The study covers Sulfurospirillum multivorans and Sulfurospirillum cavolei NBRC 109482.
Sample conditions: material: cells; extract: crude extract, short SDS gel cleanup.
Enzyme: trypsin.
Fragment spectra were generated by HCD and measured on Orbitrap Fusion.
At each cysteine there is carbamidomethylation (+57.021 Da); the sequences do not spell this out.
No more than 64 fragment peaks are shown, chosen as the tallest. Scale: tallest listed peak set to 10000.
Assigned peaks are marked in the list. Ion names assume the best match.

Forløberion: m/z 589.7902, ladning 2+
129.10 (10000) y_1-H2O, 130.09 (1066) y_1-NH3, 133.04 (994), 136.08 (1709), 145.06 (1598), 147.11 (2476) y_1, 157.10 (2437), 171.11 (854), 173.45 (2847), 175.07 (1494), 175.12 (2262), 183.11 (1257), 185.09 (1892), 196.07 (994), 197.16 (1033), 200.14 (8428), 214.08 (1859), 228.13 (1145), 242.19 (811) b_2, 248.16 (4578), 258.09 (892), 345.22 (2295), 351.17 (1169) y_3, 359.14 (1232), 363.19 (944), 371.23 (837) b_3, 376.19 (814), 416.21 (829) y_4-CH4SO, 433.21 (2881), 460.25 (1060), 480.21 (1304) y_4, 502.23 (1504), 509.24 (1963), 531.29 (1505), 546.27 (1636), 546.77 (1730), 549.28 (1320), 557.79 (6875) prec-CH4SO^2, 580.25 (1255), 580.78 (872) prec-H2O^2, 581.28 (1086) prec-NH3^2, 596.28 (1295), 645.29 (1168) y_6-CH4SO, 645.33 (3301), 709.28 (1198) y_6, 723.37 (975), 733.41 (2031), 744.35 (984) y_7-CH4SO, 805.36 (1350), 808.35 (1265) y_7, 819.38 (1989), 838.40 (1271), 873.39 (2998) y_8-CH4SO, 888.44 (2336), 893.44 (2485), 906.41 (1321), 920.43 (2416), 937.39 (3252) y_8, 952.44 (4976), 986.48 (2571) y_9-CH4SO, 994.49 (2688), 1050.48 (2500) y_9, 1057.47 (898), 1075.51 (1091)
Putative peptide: KLEVNDEGM(+15.99)K (prob. 0.90)
Mods: oxidation on M9
Chemical formula: C48H83N13O19S
Calculated mass: 1177.5649 Da
Precursor error: +0.8 ppm
Intensity explained: 33%